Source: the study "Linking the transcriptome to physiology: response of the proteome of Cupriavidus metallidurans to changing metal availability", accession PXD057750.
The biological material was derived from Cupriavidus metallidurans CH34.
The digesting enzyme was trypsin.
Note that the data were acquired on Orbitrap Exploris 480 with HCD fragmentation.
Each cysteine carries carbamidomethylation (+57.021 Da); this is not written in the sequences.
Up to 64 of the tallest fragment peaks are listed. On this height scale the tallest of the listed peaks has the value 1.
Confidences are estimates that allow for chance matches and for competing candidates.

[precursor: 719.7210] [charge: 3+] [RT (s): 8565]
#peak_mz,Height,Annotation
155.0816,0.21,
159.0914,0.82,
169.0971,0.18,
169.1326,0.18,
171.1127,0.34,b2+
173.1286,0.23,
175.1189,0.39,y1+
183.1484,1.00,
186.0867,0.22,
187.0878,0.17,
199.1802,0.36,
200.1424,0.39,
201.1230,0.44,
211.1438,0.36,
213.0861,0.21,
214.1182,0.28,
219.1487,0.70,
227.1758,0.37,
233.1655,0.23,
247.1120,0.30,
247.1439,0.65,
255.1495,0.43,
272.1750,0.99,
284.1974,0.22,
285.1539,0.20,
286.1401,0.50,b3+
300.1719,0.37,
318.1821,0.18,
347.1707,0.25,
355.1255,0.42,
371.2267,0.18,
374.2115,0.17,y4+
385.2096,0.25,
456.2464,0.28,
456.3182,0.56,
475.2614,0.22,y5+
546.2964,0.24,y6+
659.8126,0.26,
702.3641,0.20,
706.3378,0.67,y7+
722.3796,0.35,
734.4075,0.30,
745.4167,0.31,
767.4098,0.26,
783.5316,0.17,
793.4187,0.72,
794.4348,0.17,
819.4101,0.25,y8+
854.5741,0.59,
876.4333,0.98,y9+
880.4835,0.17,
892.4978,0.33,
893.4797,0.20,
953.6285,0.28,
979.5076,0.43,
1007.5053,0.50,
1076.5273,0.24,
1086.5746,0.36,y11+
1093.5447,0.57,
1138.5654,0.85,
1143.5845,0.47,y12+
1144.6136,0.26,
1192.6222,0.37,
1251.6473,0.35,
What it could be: {"IGDIVAVFAQGPIGLCATAGAR": 0.99}
Elemental formula: C95H157N27O28S
Monoisotopic mass: 2156.1412 Da
Mass error: -0.0 ppm
Bonds covered: 11 of 21
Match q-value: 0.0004
Precursor neutral mass: 2156.141 Da
Residues whose order the peaks leave open: I1-G2, I4-Q10, P12-I13, A19-A21